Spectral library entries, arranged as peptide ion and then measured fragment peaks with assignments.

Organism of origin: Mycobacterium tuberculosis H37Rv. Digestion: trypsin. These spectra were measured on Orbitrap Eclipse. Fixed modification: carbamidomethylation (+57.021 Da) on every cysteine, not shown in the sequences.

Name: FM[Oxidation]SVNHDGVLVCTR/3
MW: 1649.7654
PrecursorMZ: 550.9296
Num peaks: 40
110.071 24 imm H
119.049 49
120.081 100 imm F
129.102 42
136.076 16
170.061 15
175.119 32 y1
181.657 23
183.149 20
203.119 15
211.144 15
214.086 94
295.112 18 b2
436.198 42 y3
444.243 16
494.252 14
501.794 14
514.275 25
528.769 26 y9++
535.266 51 y4
542.295 61
547.302 15
585.789 23 y10++
587.354 39
648.351 79 y5
660.390 17
670.327 24 y12-NH3++
677.339 28
678.841 48 y12++
686.421 25
720.364 22
752.362 23 y13++
759.458 15
769.351 19
787.465 25
804.440 78 y7
858.508 16
874.483 57
887.472 17
919.469 53 y8
Estimated probability: 99%

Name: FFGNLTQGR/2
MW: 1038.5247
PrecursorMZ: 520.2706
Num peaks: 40
110.071 8
120.080 70 imm F
129.102 12
149.045 23
150.044 7
159.091 7
170.060 8
175.119 14 y1
199.180 13
232.140 7 y2
267.149 42 a2
281.051 34
282.052 43
295.143 8 b2
299.062 27
300.063 31
344.977 10
345.977 15
360.029 9
402.246 15
415.035 7
416.036 24
461.248 22 y4
473.283 33
533.269 9
574.330 11 y5
586.367 17
606.255 10
615.311 11
656.348 8
688.377 11 y6
728.372 10 y7-NH3
730.879 11
745.396 100 y7
785.398 15
790.373 8
841.347 14
859.357 7
892.463 18 y8
898.479 12
Estimated probability: 99%